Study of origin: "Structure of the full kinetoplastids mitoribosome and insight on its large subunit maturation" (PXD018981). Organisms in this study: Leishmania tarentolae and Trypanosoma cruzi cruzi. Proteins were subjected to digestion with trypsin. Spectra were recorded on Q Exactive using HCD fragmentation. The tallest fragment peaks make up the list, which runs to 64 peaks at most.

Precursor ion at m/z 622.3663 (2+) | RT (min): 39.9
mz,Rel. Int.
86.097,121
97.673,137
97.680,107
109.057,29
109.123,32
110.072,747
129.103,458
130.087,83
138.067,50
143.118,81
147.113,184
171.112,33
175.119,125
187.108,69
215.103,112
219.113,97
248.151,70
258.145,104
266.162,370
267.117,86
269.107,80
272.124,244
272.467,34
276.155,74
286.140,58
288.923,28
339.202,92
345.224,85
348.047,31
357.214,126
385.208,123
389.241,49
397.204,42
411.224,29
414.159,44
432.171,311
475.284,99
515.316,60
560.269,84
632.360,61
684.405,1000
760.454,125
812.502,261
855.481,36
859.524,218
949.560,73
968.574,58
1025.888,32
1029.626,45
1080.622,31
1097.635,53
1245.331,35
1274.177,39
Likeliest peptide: VDGIVKDKIEK [99%]
Modifications: none
Formula: C55H98N14O18
Calculated mass: 1242.7184 Da
Cleavages seen: 8 of 10
Order taken from the database: V1-D2, D7-K8
Peak annotations: imm(L/I) at 86.10, y1-H2O at 129.10, y1-NH3 at 130.09, y1 at 147.11, a2 at 187.11, b2 at 215.10, y2-H2O at 258.15, b3 at 272.12, y2 at 276.16, DGI internal at 286.14, a4 at 357.21, b4 at 385.21, y3 at 389.24, y9^2+ at 515.32, y5 at 632.36, y6 at 760.45, b8 at 855.48, y7 at 859.52, b9 at 968.57, y9 at 1029.63, b10 at 1097.64
Probable second peptide in the scan: YMHKPIEAVR, 2+, precursor 622.33. Ions: y1 at 175.12, y3 at 345.22, b3 at 432.17, y6 at 684.41, y7 at 812.50, y8 at 949.56